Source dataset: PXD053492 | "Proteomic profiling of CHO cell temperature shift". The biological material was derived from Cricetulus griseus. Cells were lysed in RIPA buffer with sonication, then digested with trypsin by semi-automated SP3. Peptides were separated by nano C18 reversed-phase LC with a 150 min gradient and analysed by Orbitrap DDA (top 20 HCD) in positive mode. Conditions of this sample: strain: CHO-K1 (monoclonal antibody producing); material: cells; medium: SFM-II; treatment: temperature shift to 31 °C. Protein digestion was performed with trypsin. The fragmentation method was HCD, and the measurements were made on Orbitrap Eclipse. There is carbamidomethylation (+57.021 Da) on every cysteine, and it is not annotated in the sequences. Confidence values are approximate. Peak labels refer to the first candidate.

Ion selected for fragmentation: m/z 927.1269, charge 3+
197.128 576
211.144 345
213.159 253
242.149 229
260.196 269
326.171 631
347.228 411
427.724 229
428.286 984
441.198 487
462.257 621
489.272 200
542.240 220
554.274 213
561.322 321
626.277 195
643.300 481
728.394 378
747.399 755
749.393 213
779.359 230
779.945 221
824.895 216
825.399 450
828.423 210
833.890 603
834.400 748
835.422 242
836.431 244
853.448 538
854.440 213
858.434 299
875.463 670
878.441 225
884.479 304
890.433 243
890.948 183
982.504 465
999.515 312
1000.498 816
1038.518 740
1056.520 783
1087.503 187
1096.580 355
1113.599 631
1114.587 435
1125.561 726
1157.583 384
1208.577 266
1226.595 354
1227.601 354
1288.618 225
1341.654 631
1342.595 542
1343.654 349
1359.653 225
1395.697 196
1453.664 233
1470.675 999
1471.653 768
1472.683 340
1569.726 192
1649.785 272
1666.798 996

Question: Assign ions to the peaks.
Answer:
ion	m/z
y2 +LK	260.20
y3 +S	347.23
y4 +D	462.26
y5 +V	561.32
y6 +W	747.40
y7 +Q	875.46
y8 +Y	1038.52
y9 +S	1125.56
y10 +T	1226.60
y11 +D	1341.65
y12 +E	1470.68
y13 +V	1569.73
y14 +P	1666.80
y14++	833.89
y15++ +L	890.43
b6	643.30
b8 +PL	853.45
b9 +F	1000.50
b10 +L	1113.60
y7-NH3	858.43
y9-H2O++	554.27
y10-H2O	1208.58
y12-NH3	1453.66
y14-NH3	1649.79
y14-H2O++	824.90
y14-NH3++	825.40
b6-NH3	626.28
b8-H2O	835.42
b8-NH3	836.43
b9-H2O	982.50
b10-NH3	1096.58
internal PV	197.13
internal PL	211.14
internal LQ	242.15
internal PVE	326.17
internal PVED	441.20
y14++ isotope	834.40
y10 isotope	1227.60

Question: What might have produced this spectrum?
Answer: ATLQDNPLFLPVEDTSYQWVDSLK
Estimated probability: 99%
Probably mixed in: IVEFLQSFDEITAMTGDGVNDAPALK (3+, m/z 927.79): b2 213.16, y4 428.29, b4 489.27, y7 728.39, y9 884.48, y12 1157.58, y13 1288.62, y14 1359.65